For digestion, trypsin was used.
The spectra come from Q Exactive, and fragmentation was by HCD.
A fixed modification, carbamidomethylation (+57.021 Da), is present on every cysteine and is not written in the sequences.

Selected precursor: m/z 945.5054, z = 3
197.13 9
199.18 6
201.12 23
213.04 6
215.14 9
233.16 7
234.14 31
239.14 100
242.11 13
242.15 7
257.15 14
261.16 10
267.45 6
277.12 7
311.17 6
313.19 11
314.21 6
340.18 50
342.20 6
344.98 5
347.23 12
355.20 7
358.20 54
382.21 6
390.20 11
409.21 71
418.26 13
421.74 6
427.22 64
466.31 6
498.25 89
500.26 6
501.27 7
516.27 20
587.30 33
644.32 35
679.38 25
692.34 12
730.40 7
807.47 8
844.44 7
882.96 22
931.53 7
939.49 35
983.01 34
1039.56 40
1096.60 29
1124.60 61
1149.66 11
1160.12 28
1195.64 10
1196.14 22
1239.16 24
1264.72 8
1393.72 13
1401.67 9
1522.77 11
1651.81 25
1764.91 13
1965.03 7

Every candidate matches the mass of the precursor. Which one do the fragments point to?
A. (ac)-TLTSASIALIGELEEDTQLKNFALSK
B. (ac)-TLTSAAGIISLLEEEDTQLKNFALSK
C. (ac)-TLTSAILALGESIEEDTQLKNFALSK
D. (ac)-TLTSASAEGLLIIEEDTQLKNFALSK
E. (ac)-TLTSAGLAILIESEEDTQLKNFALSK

Answer B: (ac)-TLTSAAGIISLLEEEDTQLKNFALSK.

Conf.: 0.99
Assignments:
| m/z | ion |
|---|---|
| 239.14 | b2-H2O |
| 498.25 | b5-H2O |
| 427.22 | b4-H2O |
| 1124.60 | y20^2+ |
| 358.20 | b3 |
| 340.18 | b3-H2O |
| 1039.56 | y18^2+ |
| 939.49 | y16^2+ |
| 644.32 | b7 |
| 983.01 | y17^2+ |
| 587.30 | b6 |
| 234.14 | y2 |
| 1160.12 | y21^2+ |
| 679.38 | y6 |
| 1651.81 | y14 |
| 1239.16 | y23^2+ |
| 201.12 | y4-NH3^2+ |
| 1196.14 | y22^2+ 13C |
| 882.96 | y15^2+ |
| 516.27 | b5 |
| 257.15 | b2 |
| 1393.72 | y12 |
| 418.26 | y4 |
| 1764.91 | y15 |
| 347.23 | y3 |
| 1522.77 | y13 |
| 313.19 | int(AAGI) |
| 1149.66 | y10 |
| 1195.64 | y22^2+ |
| 197.13 | int(LT-H2O) |
| 215.14 | int(LT) |
| 807.47 | y7 |
| 1965.03 | y17 |
| 242.15 | int(QL) |
| 314.21 | int(IIS) |